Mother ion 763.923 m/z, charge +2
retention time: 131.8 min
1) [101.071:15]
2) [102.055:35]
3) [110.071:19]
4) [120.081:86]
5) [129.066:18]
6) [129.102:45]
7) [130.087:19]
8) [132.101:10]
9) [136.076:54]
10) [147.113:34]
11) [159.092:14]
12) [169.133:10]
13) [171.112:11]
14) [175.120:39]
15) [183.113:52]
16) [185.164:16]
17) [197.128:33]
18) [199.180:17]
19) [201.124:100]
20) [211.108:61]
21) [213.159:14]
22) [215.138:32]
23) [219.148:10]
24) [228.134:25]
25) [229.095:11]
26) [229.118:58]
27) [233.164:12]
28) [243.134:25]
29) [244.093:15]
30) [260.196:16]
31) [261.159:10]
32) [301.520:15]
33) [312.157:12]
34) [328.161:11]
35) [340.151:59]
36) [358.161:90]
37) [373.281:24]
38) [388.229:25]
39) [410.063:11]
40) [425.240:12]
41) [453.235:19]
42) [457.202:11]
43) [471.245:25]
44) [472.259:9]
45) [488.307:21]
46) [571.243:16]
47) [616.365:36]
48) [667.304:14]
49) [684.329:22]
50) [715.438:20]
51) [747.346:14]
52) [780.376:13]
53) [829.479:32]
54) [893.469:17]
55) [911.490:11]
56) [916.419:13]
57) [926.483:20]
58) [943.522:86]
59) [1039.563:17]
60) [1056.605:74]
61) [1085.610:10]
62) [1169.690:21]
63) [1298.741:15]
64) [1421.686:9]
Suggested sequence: EVEIINNVQDLLK
Confidence in the match: confident, 99%
Not ruled out: none in contention
Modifications: none
Formula: C67H115N17O23
Protein: Tektin (DPMN_025236, A0A9D4LQG0)
Measured neutral mass: 1525.831 Da
Fragment matches:
201.12	a2
358.16	b3
943.52	y8
1056.61	y9
211.11	b2-H2O
340.15	b3-H2O
229.12	b2
129.10	y1-H2O
616.37	y5
102.06	a1
147.11	y1
215.14	internal EI-CO
829.48	y7
243.13	internal EI
471.25	b4
228.13	internal IN
373.28	y3
488.31	y4
1169.69	y10
715.44	y6
130.09	y1-NH3
453.24	b4-H2O
893.47	b8-H2O
260.20	y2
244.09	internal QD
101.07	immonium Q
1298.74	y11
229.10	internal NN
328.16	internal NNV
911.49	b8
457.20	internal NVQD
472.26	y8^2

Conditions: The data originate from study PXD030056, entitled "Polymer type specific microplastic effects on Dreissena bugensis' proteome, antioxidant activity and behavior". The sample was sourced from Dreissena rostriformis bugensis. Recorded for this sample: material: digestive gland. Cleaved with trypsin. Data were collected on Q Exactive HF-X.